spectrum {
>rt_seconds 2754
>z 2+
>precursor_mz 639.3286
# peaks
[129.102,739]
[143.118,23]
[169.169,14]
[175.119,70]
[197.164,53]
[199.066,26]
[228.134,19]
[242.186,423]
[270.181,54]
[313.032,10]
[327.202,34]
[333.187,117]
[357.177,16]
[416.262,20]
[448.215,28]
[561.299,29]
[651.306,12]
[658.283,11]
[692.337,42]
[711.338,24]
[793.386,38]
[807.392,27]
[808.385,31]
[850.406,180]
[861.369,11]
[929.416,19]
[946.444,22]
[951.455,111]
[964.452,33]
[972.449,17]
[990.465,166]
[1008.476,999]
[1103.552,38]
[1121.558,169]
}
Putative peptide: [Carbamidomethyl]-VIGTGTMLDSAR
Posterior probability: 80%
Could also be: none found
Observed mass: 1276.643 Da
Matched peaks:
a1 129.102
y1 175.119
a2 242.186
b2 270.181
b3 327.202
y3 333.187
y4 448.215
y5 561.299
y6 692.337
y7 793.386
y8 850.406
y9 951.455
y10-18 990.465
y10 1008.476
y11 1121.558

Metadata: Sample: Schistosoma mansoni. Recorded for this sample: material: esophageal fragment of adult worm; time: adult, 45 days after mouse infection. The protein sample was treated with trypsin for digestion. Acquisition instrument: Q Exactive HF.